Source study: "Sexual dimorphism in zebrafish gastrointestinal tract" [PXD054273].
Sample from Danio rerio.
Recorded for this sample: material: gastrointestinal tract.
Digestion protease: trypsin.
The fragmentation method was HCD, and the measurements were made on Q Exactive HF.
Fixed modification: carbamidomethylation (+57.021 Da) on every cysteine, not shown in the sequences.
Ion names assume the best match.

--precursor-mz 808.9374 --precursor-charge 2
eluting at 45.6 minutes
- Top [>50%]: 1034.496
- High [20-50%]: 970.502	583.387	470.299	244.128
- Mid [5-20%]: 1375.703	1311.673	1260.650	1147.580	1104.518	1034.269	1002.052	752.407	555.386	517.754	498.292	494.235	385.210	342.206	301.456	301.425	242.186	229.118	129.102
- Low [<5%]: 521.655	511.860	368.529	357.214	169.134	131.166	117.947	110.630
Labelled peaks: int(DL) 229.12; b2 242.19; int(KD) 244.13; int(DLL) 342.21; b3 357.21; b4 470.30; y4 494.24; y10^2 517.75; a5 555.39; b5 583.39; y14^2 752.41; y10-64 970.50; y10 1034.50; y11 1147.58; y12 1260.65; y13 1375.70
Plausible peptides:
* IKDLLPSGAIDAM(ox)TR, probability 0.90
Chemical formula: C69H121N19O23S
Monoisotopic mass: 1615.8603 Da
Backbone bonds with an ion: 6 of 14
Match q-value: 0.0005
Measured neutral mass: 1615.860 Da